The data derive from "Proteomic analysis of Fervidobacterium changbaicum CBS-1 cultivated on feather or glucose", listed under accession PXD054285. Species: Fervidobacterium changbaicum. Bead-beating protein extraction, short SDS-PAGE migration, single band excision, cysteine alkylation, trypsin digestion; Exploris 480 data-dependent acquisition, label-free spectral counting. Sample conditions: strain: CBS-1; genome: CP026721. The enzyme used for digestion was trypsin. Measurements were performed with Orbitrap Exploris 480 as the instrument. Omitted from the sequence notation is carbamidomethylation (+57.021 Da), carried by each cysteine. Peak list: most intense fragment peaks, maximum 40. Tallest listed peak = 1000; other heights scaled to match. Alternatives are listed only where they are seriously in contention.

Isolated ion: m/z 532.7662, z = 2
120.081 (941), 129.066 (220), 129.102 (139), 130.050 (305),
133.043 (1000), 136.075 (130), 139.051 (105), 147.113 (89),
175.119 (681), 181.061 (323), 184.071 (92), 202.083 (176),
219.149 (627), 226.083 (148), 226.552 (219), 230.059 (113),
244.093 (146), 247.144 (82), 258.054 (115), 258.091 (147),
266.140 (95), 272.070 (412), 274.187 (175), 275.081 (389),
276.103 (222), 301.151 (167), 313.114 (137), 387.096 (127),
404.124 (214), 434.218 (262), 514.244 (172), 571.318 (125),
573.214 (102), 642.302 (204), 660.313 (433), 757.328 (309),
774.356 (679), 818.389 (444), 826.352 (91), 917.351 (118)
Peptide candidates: {"FVDQEEAVK": 0.90}
Mods: none
Precursor mass error: -0.7 ppm
Protein match: ATP-dependent Clp protease ATP-binding subunit (CBS1_09275, A0ABX5QTW8)
Position in protein: 450-458
Taxon: Fervidobacterium changbaicum
Neutral mass: 1063.518 Da
Residues the ladder does not order: F1-V2, D3-V8
Interpreted peaks: 120.081 imm(F) | 129.102 y1-H2O | 147.113 y1 | 219.149 a2 | 247.144 b2 | 818.389 y7